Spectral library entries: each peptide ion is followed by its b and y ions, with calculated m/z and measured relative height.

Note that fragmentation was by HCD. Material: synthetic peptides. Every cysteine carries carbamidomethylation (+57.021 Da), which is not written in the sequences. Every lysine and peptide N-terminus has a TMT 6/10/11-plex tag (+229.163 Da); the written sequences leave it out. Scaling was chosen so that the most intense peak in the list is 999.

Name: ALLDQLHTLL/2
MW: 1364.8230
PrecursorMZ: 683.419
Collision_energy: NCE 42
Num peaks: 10
245.186 20 y2+
301.207 180 b1+
414.291 320 b2+
483.293 30 y4+
510.806 90 b7++
527.375 260 b3+
561.329 80 b8++
642.402 889 b4+
770.461 999 b5+
883.545 450 b6+

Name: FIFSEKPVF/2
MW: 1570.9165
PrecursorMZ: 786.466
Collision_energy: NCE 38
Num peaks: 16
265.155 40 y2+
362.207 110 y3+
377.239 999 b1+
490.323 619 b2+
605.865 789 b6++
637.391 330 b3+
654.392 180 b7++
703.926 350 b8++
719.465 370 y4+
724.423 210 b4+
848.508 100 y5+
853.466 400 b5+
935.540 250 y6+
1082.608 270 y7+
1195.692 160 y8+
1210.724 30 b6+

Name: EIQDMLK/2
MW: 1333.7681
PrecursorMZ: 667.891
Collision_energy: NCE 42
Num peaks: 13
359.213 789 b1+
376.276 999 y1+
432.247 110 y5++
472.297 180 b2+
489.360 120 y2+
600.355 90 b3+
620.400 190 y3+
715.382 370 b4+
735.427 70 y4+
846.423 120 b5+
863.486 50 y5+
959.507 80 b6+
976.570 60 y6+